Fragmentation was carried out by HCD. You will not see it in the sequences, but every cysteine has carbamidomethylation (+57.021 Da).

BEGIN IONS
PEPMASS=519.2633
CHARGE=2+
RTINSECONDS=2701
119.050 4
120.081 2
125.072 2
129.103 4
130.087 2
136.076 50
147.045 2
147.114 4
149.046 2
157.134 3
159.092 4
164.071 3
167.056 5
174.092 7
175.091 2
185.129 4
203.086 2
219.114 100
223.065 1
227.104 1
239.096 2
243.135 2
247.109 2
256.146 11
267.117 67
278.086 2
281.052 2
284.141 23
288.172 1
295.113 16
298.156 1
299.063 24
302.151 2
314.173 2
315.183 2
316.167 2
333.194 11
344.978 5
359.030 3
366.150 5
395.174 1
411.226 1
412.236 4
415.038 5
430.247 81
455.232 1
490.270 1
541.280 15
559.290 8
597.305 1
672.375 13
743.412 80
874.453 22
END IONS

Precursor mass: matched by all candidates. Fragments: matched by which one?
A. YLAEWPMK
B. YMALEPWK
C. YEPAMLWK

The answer is B. b and y ions with a match: 2 for A, 9 for B and 3 for C.

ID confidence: 99%
Marked peaks: y1-H2O+ at 129.10, y1-NH3+ at 130.09, Y immonium at 136.08, y1+ at 147.11, internal-AL-CO at 157.13, W immonium at 159.09, internal-MA-CO at 175.09, internal-AL at 185.13, internal-MA at 203.09, internal-EP at 227.10, internal-LE at 243.14, internal-PW-CO at 256.15, a2+ at 267.12, internal-PW at 284.14, b2+ at 295.11, internal-ALE at 314.17, y2-H2O+ at 315.18, y2-NH3+ at 316.17, y2+ at 333.19, b3+ at 366.15, internal-ALEP at 411.23, y3-H2O+ at 412.24, y3+ at 430.25, y4-H2O+ at 541.28, y4+ at 559.29, y5+ at 672.38, y6+ at 743.41, y7+ at 874.45